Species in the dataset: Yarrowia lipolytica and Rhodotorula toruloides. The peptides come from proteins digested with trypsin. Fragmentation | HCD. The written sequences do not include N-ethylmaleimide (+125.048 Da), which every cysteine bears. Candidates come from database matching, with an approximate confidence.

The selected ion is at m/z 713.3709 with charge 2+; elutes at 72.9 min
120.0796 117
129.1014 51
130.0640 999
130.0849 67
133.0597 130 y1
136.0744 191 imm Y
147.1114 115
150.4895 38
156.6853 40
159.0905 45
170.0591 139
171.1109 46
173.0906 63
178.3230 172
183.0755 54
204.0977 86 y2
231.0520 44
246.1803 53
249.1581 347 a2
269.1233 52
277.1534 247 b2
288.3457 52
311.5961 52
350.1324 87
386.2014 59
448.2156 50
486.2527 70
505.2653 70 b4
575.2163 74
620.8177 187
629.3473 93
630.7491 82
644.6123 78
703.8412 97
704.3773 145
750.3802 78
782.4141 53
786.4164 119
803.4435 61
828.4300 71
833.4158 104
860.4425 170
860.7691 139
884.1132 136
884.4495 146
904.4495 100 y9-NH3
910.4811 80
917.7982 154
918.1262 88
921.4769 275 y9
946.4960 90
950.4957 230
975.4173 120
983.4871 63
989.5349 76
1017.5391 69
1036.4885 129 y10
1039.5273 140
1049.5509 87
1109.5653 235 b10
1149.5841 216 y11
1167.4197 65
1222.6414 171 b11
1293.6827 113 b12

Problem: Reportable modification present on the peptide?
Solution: The answer is no.

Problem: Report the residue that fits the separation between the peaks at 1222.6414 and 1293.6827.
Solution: A difference of 71.0413 is observed; it matches alanine (A), residue mass 71.0371.

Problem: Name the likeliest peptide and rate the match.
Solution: IYLDPAHLGEIAN, firm

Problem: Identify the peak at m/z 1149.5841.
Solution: m/z 1149.5841 represents y11, namely the last 11 residues (LDPAHLGEIAN), charge 1+.